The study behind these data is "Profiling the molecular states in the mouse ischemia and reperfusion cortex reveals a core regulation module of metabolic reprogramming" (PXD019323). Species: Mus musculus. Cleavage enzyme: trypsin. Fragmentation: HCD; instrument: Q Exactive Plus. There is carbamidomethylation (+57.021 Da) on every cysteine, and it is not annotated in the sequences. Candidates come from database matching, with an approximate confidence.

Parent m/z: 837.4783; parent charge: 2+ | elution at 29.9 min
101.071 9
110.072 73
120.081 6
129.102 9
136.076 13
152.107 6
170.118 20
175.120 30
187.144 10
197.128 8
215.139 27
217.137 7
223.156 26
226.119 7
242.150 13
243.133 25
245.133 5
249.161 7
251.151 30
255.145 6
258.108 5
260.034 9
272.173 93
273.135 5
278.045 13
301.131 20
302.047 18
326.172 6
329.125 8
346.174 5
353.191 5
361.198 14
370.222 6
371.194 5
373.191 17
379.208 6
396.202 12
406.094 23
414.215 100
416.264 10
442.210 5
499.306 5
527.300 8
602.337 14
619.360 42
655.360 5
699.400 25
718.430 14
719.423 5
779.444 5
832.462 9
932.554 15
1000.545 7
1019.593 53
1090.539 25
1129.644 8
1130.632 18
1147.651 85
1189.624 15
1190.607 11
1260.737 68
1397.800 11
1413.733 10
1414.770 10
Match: IYHLQSK(hib)VPTFVR, fairly high, 90%
Error: +7.1 ppm
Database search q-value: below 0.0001
Source protein: Phosphatidylinositol transfer protein alpha isoform (Pitpna, P53810)
Residues: 62-74
Precursor neutral mass: 1672.942 Da
Labelled peaks:
m/z 414.22: b3
m/z 1147.65: y9
m/z 110.07: imm H
m/z 1260.74: y10
m/z 1019.59: y8
m/z 619.36: y5
m/z 251.15: int. HL
m/z 175.12: y1
m/z 223.16: int. HL-CO
m/z 699.40: y11^2+
m/z 301.13: int. YH
m/z 1130.63: y9-NH3
m/z 932.55: y7
m/z 718.43: y6
m/z 602.34: y5-NH3
m/z 242.15: int. LQ
m/z 136.08: imm Y
m/z 396.20: b3-H2O
m/z 1397.80: y11
m/z 101.07: imm Q
m/z 1129.64: y9-H2O
m/z 197.13: int. VP
m/z 527.30: b4
m/z 249.16: a2
m/z 379.21: int. HLQ
m/z 120.08: imm F
m/z 655.36: b5
m/z 499.31: a4
m/z 273.14: int. YH-CO